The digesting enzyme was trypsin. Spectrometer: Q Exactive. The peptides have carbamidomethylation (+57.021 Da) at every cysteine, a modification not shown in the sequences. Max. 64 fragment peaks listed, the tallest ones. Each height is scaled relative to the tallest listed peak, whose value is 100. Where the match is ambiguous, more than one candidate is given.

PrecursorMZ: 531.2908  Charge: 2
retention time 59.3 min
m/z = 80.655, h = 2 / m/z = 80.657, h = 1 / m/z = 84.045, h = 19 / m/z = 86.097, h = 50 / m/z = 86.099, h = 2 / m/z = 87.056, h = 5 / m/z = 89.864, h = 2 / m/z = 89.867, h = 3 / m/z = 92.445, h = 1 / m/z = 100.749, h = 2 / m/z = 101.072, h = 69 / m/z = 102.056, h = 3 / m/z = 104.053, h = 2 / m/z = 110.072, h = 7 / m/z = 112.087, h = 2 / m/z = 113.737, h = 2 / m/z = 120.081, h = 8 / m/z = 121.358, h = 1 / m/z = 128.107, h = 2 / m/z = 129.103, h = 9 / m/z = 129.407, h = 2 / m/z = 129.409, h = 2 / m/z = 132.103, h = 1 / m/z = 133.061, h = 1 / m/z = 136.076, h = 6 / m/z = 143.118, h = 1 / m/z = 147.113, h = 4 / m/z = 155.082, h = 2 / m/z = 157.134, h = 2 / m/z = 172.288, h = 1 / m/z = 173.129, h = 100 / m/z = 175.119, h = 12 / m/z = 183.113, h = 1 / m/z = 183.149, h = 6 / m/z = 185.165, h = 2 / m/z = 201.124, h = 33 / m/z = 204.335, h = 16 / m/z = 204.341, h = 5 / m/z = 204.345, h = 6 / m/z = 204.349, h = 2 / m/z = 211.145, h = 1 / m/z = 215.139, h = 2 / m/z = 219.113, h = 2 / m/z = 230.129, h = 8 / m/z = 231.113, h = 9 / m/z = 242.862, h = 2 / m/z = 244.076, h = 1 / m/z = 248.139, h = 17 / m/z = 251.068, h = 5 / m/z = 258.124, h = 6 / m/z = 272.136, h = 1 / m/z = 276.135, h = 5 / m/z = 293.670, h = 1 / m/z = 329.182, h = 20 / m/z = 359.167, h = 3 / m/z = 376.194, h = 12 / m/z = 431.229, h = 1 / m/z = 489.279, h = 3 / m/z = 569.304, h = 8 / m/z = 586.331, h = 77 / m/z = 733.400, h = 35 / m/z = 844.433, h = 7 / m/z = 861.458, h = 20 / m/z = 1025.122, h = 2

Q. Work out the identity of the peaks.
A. imm(Q-NH3) = 84.045, imm(L/I) = 86.097, imm(N) = 87.056, imm(Q) = 101.072, imm(R-NH3) = 112.087, imm(F) = 120.081, a2 = 173.129, y1 = 175.119, b2-H2O = 183.113, internal PI-CO = 183.149, b2 = 201.124, internal PI = 211.145, internal QF-CO = 248.139, y2-NH3 = 272.136, internal QF = 276.135, y5(2+) = 293.670, b3 = 329.182, y3-NH3 = 359.167, y3 = 376.194, y7(2+) = 431.229, y4 = 489.279, y5-NH3 = 569.304, y5 = 586.331, y6 = 733.400, y7-NH3 = 844.433, y7 = 861.458

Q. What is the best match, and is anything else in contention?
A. SIQFPISNR
Est. probability: 99%

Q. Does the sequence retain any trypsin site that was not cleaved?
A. None were missed.

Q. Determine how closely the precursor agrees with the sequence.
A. Expected m/z 531.2905; deviation +0.5 ppm.

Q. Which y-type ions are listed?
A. y1, y3, y4, y5, y6 and y7.

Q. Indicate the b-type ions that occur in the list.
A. b2 and b3.